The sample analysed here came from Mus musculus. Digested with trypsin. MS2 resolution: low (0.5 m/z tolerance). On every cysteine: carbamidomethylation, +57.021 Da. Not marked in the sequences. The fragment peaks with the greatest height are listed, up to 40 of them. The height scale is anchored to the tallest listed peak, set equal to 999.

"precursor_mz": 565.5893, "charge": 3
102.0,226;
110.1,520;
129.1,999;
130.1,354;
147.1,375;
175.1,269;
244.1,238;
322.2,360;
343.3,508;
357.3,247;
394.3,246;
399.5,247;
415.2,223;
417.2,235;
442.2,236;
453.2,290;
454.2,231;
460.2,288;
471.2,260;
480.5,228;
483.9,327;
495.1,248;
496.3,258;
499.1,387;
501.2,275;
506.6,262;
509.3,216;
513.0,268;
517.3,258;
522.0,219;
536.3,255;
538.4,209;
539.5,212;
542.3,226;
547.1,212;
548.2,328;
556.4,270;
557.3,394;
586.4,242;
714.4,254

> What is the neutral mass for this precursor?
The value is 1693.746 Da, the product of (m/z − 1.00728) and 3.

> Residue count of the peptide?
Length: 15 residues.

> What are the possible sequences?
EKGSDM(+15.99)ESTQDQPVK - 0.98

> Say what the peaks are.
mz,ion
129.1,y1-H2O+
343.3,y3+
147.1,y1+
471.2,y4+
714.4,y6+
586.4,y5+
102.0,a1+

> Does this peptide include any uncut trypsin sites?
Yes; the enzyme missed 1, after K2.

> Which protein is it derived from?
Glycylpeptide N-tetradecanoyltransferase 1 (Nmt1, O70310), residues 66 to 80.